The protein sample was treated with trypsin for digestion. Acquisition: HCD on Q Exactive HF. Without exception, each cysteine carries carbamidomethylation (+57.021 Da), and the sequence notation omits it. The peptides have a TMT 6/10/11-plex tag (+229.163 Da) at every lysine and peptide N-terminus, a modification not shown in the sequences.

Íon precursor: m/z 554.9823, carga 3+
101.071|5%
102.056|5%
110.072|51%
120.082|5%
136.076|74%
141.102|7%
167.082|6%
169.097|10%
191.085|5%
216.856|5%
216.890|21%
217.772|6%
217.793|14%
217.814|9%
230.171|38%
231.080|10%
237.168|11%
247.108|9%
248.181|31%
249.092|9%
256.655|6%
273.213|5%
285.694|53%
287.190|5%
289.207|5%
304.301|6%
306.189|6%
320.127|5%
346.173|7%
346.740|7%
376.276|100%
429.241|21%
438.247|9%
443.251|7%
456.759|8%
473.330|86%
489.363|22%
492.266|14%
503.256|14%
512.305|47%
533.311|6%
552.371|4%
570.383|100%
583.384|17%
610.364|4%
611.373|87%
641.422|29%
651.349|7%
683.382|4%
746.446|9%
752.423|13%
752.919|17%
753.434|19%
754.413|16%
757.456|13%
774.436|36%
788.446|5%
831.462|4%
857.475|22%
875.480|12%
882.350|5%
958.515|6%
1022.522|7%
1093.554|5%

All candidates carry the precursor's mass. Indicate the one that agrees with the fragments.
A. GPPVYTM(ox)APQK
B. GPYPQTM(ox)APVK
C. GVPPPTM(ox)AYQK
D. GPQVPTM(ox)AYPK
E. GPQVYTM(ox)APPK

Chosen: E (GPQVYTM(ox)APPK). Matches (b and y ions) = 2 for A, 2 for B, 2 for C, 6 for D and 14 for E.

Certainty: firm
Annotated peaks:
m/z 376.28: y1
m/z 570.38: y3
m/z 611.37: b4
m/z 473.33: y2
m/z 136.08: immonium Y
m/z 285.69: y3^2+
m/z 512.31: b3
m/z 230.17: intact tag
m/z 774.44: b5
m/z 641.42: y4
m/z 857.48: b6-H2O
m/z 875.48: b6
m/z 237.17: y2^2+
m/z 231.08: internal TM(ox)-H2O
m/z 169.10: internal AP
m/z 746.45: a5
m/z 249.09: internal TM(ox)
m/z 141.10: internal AP-CO
m/z 1022.52: b7
m/z 958.52: b7-CH4SO
m/z 320.13: internal TM(ox)A
m/z 287.19: b1
m/z 788.45: y5
m/z 1093.55: b8
m/z 101.07: immonium Q
m/z 552.37: y3-H2O